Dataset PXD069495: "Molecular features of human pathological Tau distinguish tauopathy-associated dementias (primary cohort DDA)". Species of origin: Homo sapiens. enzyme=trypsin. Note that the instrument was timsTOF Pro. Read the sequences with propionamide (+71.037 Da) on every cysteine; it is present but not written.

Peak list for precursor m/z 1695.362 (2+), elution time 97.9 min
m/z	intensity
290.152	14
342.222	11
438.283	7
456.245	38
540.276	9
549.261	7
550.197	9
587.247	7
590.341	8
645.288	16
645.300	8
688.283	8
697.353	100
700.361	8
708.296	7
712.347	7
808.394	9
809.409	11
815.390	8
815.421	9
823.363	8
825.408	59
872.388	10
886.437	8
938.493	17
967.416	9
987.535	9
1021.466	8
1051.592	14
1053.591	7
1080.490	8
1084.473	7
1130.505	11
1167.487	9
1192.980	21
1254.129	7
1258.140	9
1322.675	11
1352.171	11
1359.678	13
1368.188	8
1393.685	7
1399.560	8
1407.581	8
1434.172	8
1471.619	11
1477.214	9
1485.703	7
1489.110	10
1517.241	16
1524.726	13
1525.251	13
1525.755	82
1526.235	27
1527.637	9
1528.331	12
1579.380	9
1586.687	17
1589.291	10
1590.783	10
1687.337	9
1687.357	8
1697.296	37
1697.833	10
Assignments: 697.353 y7, 825.408 y8, 456.245 y4, 938.493 y9, 1051.592 y10, 1359.678 b12, 1525.251 y28^2, 1589.291 y29^2, 808.394 y8-NH3
Candidates:
#1 VLQPPPEQENVQYAGLDFEAILLQPGSPPDK 0.90
Formula: C154H237N37O49
Matched intensity: 30%
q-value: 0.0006
Residues whose order the peaks leave open: V1-L2, P4-Q12, Y13-I21, P25-S27, P28-K31